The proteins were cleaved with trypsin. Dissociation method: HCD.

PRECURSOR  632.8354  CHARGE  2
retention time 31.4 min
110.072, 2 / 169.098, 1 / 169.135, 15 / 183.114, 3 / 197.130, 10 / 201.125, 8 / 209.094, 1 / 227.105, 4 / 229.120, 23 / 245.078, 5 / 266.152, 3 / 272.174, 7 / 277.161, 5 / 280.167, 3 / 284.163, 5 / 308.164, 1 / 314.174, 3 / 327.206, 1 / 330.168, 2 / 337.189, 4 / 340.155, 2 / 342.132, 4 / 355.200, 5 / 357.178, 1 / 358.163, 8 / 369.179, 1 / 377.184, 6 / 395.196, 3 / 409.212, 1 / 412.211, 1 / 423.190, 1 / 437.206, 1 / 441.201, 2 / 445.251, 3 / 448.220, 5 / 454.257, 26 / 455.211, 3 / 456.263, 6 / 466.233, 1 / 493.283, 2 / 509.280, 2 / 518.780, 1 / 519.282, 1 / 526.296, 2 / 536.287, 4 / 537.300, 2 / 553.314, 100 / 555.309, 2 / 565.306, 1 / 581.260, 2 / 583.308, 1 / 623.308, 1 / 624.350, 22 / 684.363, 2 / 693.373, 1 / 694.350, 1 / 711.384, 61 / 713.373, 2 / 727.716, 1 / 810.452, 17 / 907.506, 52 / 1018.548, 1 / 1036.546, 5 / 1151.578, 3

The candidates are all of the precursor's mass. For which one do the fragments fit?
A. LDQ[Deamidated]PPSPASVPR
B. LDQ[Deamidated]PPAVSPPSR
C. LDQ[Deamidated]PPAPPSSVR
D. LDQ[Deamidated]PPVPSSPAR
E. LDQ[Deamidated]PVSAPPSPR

E, namely LDQ[Deamidated]PVSAPPSPR.

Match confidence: 99%
Fragment matches: 272.17 -> y2 | 456.26 -> y4 | 553.31 -> y5 | 624.35 -> y6 | 711.38 -> y7 | 810.45 -> y8 | 907.51 -> y9 | 454.26 -> y9^2 | 1036.55 -> y10 | 518.78 -> y10^2 | 1151.58 -> y11 | 229.12 -> b2 | 358.16 -> b3 | 536.29 -> y5-NH3 | 693.37 -> y7-H2O | 445.25 -> y9-H2O^2 | 1018.55 -> y10-H2O | 340.16 -> b3-H2O | 437.21 -> b4-H2O | 623.31 -> b6-H2O | 694.35 -> b7-H2O | 201.13 -> a2 | 330.17 -> a3 | 169.10 -> internal-AP | 169.14 -> internal-PV-CO | 197.13 -> internal-PV | 227.11 -> internal-Q[Deamidated]P | 245.08 -> internal-DQ[Deamidated] | 266.15 -> internal-APP | 284.16 -> internal-PVS | 342.13 -> internal-DQ[Deamidated]P | 355.20 -> internal-PVSA | 441.20 -> internal-DQ[Deamidated]PV | 519.28 -> y10^2 M+1